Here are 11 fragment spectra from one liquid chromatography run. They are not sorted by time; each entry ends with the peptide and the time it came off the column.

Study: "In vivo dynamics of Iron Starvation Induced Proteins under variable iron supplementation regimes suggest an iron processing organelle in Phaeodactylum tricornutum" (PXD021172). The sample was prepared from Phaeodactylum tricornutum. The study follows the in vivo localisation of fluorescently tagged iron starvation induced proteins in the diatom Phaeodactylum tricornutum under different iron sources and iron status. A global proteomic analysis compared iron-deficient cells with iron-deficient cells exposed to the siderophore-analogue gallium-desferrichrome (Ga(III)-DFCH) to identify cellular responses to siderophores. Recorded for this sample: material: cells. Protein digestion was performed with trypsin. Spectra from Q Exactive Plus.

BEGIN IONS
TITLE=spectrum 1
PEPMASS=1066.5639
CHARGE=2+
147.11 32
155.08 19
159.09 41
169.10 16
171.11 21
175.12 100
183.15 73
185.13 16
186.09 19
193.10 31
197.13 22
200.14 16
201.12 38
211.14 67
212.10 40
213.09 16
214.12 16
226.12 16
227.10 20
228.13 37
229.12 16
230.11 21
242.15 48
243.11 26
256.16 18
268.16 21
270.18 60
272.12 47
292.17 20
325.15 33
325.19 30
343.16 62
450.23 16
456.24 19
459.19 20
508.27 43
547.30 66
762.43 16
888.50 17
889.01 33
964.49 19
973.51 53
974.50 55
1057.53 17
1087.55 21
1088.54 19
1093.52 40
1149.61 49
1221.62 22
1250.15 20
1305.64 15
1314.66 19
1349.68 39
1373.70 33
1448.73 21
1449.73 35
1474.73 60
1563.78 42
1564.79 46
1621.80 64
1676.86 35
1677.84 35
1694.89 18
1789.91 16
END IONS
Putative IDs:
1) EAAALLDVQKEDLLDFWR, probability 0.90
Marked peaks:
W immonium 159.09
y(1) 175.12
internal-AAA 214.12
internal-AAL 256.16
b(3) 272.12
b(4)-H2O 325.15
b(4) 343.16
b(5) 456.24
y(3) 508.27
y(7) 964.49
precursor-H2O++ 1057.53
y(8) 1093.52
y(9) 1221.62
y(10) 1349.68
y(11) 1448.73
y(11) 13C 1449.73
y(12) 1563.78
y(12) 13C 1564.79
y(13) 1676.86
tR = 75.8 min

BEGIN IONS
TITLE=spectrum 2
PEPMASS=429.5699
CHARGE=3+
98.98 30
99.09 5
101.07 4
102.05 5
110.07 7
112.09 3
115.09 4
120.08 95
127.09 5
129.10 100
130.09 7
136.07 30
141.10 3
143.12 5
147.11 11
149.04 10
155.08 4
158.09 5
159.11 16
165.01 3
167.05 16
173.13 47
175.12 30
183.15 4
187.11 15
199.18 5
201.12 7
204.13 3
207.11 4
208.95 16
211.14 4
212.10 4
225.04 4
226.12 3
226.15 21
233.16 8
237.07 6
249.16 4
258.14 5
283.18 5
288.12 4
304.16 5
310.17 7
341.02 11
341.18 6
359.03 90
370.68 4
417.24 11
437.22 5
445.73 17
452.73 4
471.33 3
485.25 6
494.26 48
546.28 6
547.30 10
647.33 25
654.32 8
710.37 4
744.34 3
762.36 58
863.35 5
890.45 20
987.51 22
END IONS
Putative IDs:
1) VSIPKDTELER, probability 0.99
Marked peaks:
E immonium 102.05
R-NH3 immonium 112.09
y(1)-NH3 158.09
a(2) 159.11
y(1) 175.12
b(2) 187.11
y(2) 304.16
internal-PKD 341.18
y(3) 417.24
y(7)-NH3++ 437.22
y(7)++ 445.73
y(8)-H2O++ 485.25
y(8)++ 494.26
y(4) 546.28
y(5) 647.33
y(6) 762.36
y(7) 890.45
y(8) 987.51
tR = 27.1 min

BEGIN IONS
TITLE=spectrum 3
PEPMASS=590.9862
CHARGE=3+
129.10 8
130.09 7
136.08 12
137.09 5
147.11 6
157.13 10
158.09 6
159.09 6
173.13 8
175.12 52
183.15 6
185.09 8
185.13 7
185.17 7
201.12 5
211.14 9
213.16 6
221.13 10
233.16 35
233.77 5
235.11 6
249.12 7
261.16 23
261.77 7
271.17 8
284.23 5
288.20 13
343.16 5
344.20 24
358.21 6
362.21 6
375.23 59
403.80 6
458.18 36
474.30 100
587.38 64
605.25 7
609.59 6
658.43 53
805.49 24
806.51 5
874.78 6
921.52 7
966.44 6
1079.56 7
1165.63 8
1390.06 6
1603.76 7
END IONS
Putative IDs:
1) LFTFPSSADFAIVSIR, probability 0.99
Marked peaks:
internal-AI-CO 157.13
y(1)-NH3 158.09
internal-SI-CO 173.13
y(1) 175.12
internal-PS 185.09
internal-AI 185.13
internal-IV-CO 185.17
internal-SI 201.12
internal-IV 213.16
internal-FT-CO 221.13
a(2) 233.16
internal-FT 249.12
b(2) 261.16
y(2)-NH3 271.17
y(2) 288.20
internal-PSSA 343.16
b(3)-H2O 344.20
y(3)-NH3 358.21
b(3) 362.21
y(3) 375.23
internal-PSSAD 458.18
y(4) 474.30
y(5) 587.38
internal-PSSADF 605.25
y(6) 658.43
y(7) 805.49
b(9) 966.44
tR = 79.3 min

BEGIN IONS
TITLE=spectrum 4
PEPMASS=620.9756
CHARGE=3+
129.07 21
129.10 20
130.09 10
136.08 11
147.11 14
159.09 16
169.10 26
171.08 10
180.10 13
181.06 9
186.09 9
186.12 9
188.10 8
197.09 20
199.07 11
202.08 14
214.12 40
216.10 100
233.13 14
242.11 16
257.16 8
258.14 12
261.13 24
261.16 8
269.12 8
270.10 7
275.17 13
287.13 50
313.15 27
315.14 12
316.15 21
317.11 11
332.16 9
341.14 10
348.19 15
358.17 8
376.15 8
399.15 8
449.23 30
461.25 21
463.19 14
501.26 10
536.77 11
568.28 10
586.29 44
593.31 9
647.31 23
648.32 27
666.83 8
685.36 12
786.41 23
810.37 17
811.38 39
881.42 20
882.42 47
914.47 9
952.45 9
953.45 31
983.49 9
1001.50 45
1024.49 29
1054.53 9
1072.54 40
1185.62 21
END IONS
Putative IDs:
1) VNSDLM[+15.9949]LASQTVHTSNK, probability 0.99
Marked peaks:
y(1)-H2O 129.10
y(1)-NH3 130.09
y(1) 147.11
a(2) 186.12
b(2)-NH3 197.09
b(2) 214.12
y(2) 261.16
internal-SDL 316.15
internal-NSD 317.11
internal-M[+15.9949]LA 332.16
y(3) 348.19
internal-DLM[+15.9949] 376.15
b(4)-NH3 399.15
y(4) 449.23
internal-SDLM[+15.9949] 463.19
y(9)++ 501.26
y(10)++ 536.77
y(5)-H2O 568.28
y(5) 586.29
y(11)++ 593.31
y(12)++ 666.83
y(6) 685.36
y(7) 786.41
y(16)++ 881.42
y(8) 914.47
y(9)-H2O 983.49
y(9) 1001.50
y(10)-H2O 1054.53
y(10) 1072.54
y(11) 1185.62
Probably mixed in: TNAAAYGEWQK (2+), giving b(2) 216.10, y(2) 275.17, b(3) 287.13, b(4) 358.17, y(3) 461.25, y(5) 647.31, y(6) 810.37, y(8) 952.45
tR = 27.2 min

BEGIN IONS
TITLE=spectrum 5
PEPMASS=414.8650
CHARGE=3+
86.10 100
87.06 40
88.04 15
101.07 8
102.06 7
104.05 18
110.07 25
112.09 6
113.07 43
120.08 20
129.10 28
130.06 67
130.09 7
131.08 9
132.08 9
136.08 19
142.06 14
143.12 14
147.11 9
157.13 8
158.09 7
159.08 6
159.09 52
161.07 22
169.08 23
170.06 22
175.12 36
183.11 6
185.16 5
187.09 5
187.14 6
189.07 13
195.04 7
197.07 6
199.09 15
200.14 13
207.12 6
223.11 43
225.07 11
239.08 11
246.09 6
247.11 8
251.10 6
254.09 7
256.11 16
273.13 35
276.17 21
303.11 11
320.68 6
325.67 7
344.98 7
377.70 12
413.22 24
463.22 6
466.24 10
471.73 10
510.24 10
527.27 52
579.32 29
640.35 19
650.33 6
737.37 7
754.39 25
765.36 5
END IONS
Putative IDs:
1) NWGMNINHTR, probability 0.99
Marked peaks:
L/I immonium 86.10
a(1) 87.06
M immonium 104.05
H immonium 110.07
R-NH3 immonium 112.09
y(1)-NH3 158.09
W immonium 159.09
internal-GM-CO 161.07
y(1) 175.12
internal-GM 189.07
y(3)++ 207.12
internal-MN 246.09
a(2) 273.13
y(2) 276.17
internal-GMN 303.11
y(5)++ 320.68
y(6)++ 377.70
y(3) 413.22
y(8)-NH3++ 463.22
internal-INHT 466.24
y(8)++ 471.73
y(4)-NH3 510.24
y(4) 527.27
y(5) 640.35
y(6)-NH3 737.37
y(6) 754.39
tR = 24.8 min

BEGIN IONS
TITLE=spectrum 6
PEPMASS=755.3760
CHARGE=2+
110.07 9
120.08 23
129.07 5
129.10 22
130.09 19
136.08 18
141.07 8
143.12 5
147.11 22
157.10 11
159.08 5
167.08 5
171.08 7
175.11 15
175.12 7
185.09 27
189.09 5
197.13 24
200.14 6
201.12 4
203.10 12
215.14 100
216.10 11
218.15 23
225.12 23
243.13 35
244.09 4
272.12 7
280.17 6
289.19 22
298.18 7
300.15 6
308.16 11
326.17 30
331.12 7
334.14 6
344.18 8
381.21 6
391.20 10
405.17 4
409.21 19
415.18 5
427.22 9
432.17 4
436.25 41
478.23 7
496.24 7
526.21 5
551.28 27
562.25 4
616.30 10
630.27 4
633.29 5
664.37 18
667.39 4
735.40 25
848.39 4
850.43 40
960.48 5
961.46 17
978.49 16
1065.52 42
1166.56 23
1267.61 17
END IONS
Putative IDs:
1) ELTTSQDALDFAAK, probability 0.99
Marked peaks:
F immonium 120.08
y(1)-H2O 129.10
y(1)-NH3 130.09
y(1) 147.11
internal-TS-H2O 171.08
internal-TT-CO 175.11
internal-TT-H2O 185.09
internal-TS 189.09
y(2)-H2O 200.14
y(2)-NH3 201.12
internal-TT 203.10
a(2) 215.14
internal-SQ 216.10
y(2) 218.15
b(2)-H2O 225.12
b(2) 243.13
internal-QD 244.09
y(3) 289.19
internal-DAL 300.15
b(3)-H2O 326.17
internal-SQD 331.12
internal-DFA 334.14
b(3) 344.18
internal-DFAA 405.17
internal-DALD 415.18
b(4)-H2O 427.22
internal-TSQD 432.17
y(4) 436.25
y(5) 551.28
y(6) 664.37
y(7) 735.40
y(8) 850.43
y(9)-H2O 960.48
y(9)-NH3 961.46
y(9) 978.49
y(10) 1065.52
y(11) 1166.56
y(12) 1267.61
tR = 47.1 min

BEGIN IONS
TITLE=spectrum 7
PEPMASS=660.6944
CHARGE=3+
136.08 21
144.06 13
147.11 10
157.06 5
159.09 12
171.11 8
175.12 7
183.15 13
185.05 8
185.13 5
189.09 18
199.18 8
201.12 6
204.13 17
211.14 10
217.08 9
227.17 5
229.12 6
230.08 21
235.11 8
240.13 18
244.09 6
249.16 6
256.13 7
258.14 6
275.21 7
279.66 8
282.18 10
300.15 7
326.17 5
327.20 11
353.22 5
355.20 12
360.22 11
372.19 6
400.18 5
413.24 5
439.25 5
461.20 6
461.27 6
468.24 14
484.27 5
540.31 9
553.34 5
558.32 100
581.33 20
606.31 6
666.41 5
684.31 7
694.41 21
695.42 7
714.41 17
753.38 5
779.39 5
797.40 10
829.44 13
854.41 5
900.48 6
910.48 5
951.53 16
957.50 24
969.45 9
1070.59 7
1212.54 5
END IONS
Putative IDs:
1) DTPLAGELLIGADGVPTGVGK, probability 0.99
Marked peaks:
y(1) 147.11
internal-IG 171.11
internal-PL-CO 183.15
internal-LA 185.13
a(2) 189.09
internal-LL-CO 199.18
y(2) 204.13
internal-PL 211.14
b(2) 217.08
internal-LL 227.17
internal-TGV-H2O 240.13
internal-GAD 244.09
internal-PTG 256.13
internal-TGV 258.14
y(6)++ 279.66
internal-PLA 282.18
internal-GEL 300.15
internal-GVPT 355.20
y(4) 360.22
internal-GELL 413.24
y(5) 461.27
internal-PLAGE 468.24
y(6)-H2O 540.31
y(6) 558.32
internal-PLAGEL 581.33
b(7) 684.31
y(8) 714.41
b(8)-H2O 779.39
b(8) 797.40
y(9) 829.44
y(10) 900.48
b(9) 910.48
y(11) 957.50
y(12) 1070.59
tR = 71.6 min

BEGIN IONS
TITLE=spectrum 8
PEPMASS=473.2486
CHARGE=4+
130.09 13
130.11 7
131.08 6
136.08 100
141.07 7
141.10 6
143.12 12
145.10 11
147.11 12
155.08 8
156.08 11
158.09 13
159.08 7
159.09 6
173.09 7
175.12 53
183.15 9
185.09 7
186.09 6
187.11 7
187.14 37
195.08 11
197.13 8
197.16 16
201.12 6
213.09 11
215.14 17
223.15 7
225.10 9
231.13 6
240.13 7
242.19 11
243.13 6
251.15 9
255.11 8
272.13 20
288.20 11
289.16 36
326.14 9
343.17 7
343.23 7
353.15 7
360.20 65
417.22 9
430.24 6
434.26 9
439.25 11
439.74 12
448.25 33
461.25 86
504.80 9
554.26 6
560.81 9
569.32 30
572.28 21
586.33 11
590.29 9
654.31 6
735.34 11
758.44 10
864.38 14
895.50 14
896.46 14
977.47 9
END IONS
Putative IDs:
1) KITINTSHIEYETANR, probability 0.99
Marked peaks:
Y immonium 136.08
internal-TA-CO 145.10
internal-TA-H2O 155.08
y(1)-NH3 158.09
internal-TA 173.09
y(1) 175.12
internal-AN 186.09
internal-IT-CO 187.14
internal-IT-H2O 197.13
internal-IT 215.14
internal-HI-CO 223.15
internal-SH 225.10
y(4)++ 231.13
b(2) 242.19
internal-IE 243.13
internal-HI 251.15
y(2)-NH3 272.13
y(2) 289.16
internal-TSH 326.14
y(3)-NH3 343.17
b(3) 343.23
y(3) 360.20
b(8)-H2O++ 439.25
b(8)-NH3++ 439.74
b(8)++ 448.25
y(4) 461.25
b(9)++ 504.80
b(10)-NH3++ 560.81
b(10)++ 569.32
y(5)-H2O 572.28
y(5) 590.29
y(6)-H2O 735.34
b(7) 758.44
y(7)-H2O 864.38
b(8) 895.50
y(8)-H2O 977.47
tR = 26.3 min

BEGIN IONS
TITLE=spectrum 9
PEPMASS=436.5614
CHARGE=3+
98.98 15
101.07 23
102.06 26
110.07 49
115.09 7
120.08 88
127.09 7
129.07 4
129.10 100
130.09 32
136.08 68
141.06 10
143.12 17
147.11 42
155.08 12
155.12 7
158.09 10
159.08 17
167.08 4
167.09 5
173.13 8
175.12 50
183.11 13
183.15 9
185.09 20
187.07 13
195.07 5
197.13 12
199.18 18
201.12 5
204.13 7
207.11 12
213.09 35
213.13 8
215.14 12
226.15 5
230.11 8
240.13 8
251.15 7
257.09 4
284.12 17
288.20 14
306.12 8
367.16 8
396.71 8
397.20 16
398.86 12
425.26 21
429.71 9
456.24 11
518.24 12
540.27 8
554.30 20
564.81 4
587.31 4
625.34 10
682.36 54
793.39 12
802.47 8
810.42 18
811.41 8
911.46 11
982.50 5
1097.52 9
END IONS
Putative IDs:
1) LPDATQGAEHLR, probability 0.99
Marked peaks:
Q immonium 101.07
E immonium 102.06
H immonium 110.07
y(1)-NH3 158.09
y(1) 175.12
a(2) 183.15
y(3)++ 213.13
internal-PDA 284.12
y(2) 288.20
y(7)-H2O++ 396.71
b(4) 397.20
y(11)+++ 398.86
y(3) 425.26
y(8)++ 456.24
y(10)-H2O++ 540.27
y(4) 554.30
y(5) 625.34
y(6) 682.36
y(7)-NH3 793.39
y(7) 810.42
y(8) 911.46
y(9) 982.50
y(10) 1097.52
tR = 23.1 min

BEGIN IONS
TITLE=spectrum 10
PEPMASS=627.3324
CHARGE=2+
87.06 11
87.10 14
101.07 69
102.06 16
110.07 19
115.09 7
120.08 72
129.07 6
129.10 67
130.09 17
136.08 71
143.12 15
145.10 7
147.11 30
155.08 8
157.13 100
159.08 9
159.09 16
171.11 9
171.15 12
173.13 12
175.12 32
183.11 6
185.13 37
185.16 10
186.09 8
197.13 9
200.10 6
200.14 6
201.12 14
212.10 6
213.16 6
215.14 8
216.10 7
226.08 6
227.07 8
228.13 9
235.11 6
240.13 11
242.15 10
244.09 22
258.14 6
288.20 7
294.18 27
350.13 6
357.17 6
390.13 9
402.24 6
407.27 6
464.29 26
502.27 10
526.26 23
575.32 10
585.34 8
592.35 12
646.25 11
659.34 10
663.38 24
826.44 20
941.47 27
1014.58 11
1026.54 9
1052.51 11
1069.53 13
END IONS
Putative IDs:
1) ALQDYAQGLFK, probability 0.99
Marked peaks:
Q immonium 101.07
F immonium 120.08
y(1)-H2O 129.10
y(1)-NH3 130.09
Y immonium 136.08
internal-GL-CO 143.12
y(1) 147.11
a(2) 157.13
internal-GL 171.11
b(2) 185.13
internal-QG 186.09
internal-AQ 200.10
internal-QD-CO 216.10
internal-YA 235.11
internal-LQ 242.15
internal-QD 244.09
y(2) 294.18
internal-DYA 350.13
internal-LQD 357.17
y(3) 407.27
y(4) 464.29
y(9)-H2O++ 526.26
y(5)-NH3 575.32
y(5) 592.35
y(6) 663.38
y(7) 826.44
y(8) 941.47
y(9)-NH3 1052.51
y(9) 1069.53
tR = 57.0 min

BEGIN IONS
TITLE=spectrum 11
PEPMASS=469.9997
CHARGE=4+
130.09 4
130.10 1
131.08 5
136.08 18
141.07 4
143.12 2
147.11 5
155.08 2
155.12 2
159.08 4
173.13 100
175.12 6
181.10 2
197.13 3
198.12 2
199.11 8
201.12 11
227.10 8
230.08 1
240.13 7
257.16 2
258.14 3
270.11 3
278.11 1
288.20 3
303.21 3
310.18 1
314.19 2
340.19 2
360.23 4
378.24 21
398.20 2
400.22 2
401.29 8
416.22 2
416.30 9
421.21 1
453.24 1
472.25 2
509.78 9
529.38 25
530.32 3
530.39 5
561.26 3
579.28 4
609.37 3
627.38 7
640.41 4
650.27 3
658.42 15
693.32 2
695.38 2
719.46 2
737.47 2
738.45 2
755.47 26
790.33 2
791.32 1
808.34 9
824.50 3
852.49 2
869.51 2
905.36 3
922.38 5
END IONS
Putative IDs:
1) SLGTEKYNDNPELLRK, probability 0.99
Marked peaks:
y(1)-NH3 130.09
internal-GT-CO 131.08
Y immonium 136.08
internal-GT-H2O 141.07
y(1) 147.11
internal-GT 159.08
a(2) 173.13
internal-PE-CO 199.11
b(2) 201.12
internal-PE 227.10
internal-ND 230.08
b(3)-H2O 240.13
b(3) 258.14
internal-YN 278.11
y(2) 303.21
internal-PEL 340.19
y(6)++ 378.24
internal-GTEK 416.22
y(3) 416.30
internal-EKY 421.21
y(4) 529.38
internal-PELLR 609.37
y(5)-H2O 640.41
y(5) 658.42
y(6)-H2O 737.47
y(6)-NH3 738.45
y(6) 755.47
y(7)-NH3 852.49
y(7) 869.51
tR = 25.2 min